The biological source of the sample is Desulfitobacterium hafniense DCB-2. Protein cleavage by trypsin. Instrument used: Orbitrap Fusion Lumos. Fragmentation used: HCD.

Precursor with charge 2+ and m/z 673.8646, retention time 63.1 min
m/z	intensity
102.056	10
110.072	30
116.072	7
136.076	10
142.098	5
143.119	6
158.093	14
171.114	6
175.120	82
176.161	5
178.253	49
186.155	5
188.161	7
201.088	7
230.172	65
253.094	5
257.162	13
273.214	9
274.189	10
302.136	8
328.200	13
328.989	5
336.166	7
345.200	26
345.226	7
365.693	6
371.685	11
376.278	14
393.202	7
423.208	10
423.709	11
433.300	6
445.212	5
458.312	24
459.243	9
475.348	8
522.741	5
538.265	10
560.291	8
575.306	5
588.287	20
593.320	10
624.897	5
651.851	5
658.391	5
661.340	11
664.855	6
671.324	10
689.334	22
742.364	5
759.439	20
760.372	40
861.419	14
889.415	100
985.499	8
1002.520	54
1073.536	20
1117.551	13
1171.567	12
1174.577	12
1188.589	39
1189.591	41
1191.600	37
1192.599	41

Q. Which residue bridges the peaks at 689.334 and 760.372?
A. The match is alanine (A): gap 71.038, residue mass 71.037.

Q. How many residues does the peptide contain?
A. Peptide length = 10 residues.

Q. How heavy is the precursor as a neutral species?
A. In daltons, 1345.715, from (m/z − 1.00728) × 2.

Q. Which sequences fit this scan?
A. (+229.16)-DNETAEIAVR [99%]

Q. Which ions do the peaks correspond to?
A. b6 (889.42), y1 (175.12), whole tag (230.17), y9 (1002.52), b5 (760.37), b1 (345.20), y4 (458.31), b4 (689.33), b3 (588.29), b8 (1073.54), y7 (759.44), y1-NH3 (158.09), a6 (861.42), y2-NH3 (257.16), y3-NH3 (328.20), a4 (661.34), imm. E (102.06), b4-H2O (671.32), y2 (274.19), b2 (459.24), a3 (560.29), y9-NH3 (985.50), int(ETA) (302.14), y3 (345.23), int(AE) (201.09), int(AV) (171.11), int(AV-CO) (143.12), p-H2O++ (664.86), b5-H2O (742.36), y6 (658.39)

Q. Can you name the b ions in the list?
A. b1, b2, b3, b4, b5, b6 and b8.

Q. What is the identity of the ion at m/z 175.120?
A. m/z 175.120 represents y1, namely the last residue (R), charge 1+.